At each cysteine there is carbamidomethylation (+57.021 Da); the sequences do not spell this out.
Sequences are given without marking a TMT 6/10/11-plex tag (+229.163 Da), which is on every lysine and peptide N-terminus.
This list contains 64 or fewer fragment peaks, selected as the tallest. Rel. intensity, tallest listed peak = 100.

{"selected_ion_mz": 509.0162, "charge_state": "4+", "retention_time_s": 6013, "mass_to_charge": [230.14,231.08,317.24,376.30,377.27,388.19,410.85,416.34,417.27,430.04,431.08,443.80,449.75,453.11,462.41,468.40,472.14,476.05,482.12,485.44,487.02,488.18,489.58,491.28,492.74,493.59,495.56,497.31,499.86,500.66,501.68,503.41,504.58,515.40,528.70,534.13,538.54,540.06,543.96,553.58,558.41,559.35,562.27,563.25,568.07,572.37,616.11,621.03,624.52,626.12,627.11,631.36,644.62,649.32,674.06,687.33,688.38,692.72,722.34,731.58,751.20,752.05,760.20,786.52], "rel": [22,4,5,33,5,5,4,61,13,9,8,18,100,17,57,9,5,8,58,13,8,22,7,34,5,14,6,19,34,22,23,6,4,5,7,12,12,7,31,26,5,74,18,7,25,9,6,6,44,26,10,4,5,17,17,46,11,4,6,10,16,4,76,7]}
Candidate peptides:
- SVVGDVLEFGNSWK with a calcium ion in place of two protons (+37.947 Da); the site is not settled: 90%
Protein: Mucin-5AC (MUC5AC, P98088); Residues: 1053-1066; Neutral mass: 2032.036 Da
Identified fragments:
- 317.24: b_1
- 376.30: y_1
- 377.27: y_1 isotope
- 388.19: a_2
- 416.34: b_2
- 417.27: b_2 isotope
- 497.31: b_3-H2O
- 515.40: b_3
- 562.27: y_2
- 563.25: y_2 isotope
- 572.37: b_4
- 624.52: y_8++
- 631.36: y_3-H2O
- 649.32: y_3
- 674.06: y_9++
- 687.33: b_5
- 688.38: b_5 isotope
- 731.58: y_10++
- 760.20: y_11++
- 786.52: b_6

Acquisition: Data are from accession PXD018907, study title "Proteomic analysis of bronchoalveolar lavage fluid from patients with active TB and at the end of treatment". The sample was prepared from Homo sapiens. The sample: material: bronchoalveolar lavage fluid supernatant; mixed groups: active TB pretreatment and end of treatment in one TMT set; extract: albumin and IgG depleted, C18 StageTip fractionated peptides; fraction: fraction 8. The protease used was trypsin. MS/MS on Orbitrap Fusion Lumos, fragmentation by CID. Fragment masses are of low resolution, good to about 0.5 m/z.